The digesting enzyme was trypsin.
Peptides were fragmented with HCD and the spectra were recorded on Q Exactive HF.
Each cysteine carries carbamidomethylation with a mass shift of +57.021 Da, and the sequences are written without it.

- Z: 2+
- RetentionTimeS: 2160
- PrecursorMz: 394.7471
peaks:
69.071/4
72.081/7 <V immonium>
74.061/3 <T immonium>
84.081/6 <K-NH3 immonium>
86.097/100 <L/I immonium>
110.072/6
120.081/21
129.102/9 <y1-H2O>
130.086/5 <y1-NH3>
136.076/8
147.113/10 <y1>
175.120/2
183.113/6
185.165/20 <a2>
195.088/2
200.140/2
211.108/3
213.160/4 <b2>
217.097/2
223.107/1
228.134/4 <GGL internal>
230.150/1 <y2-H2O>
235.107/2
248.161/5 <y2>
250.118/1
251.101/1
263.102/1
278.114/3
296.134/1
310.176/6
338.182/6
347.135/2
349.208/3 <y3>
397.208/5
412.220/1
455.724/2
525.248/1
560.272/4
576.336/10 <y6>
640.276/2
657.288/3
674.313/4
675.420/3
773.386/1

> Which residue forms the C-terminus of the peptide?
K = lysine.

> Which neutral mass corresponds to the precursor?
(m/z − 1.00728) × 2 = 787.480 Da.

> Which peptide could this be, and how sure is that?
IVGGLTTK (confidence 95%)

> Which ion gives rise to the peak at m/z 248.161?
The m/z 248.161 peak is y2, meaning the last 2 residues (TK), charge 1+.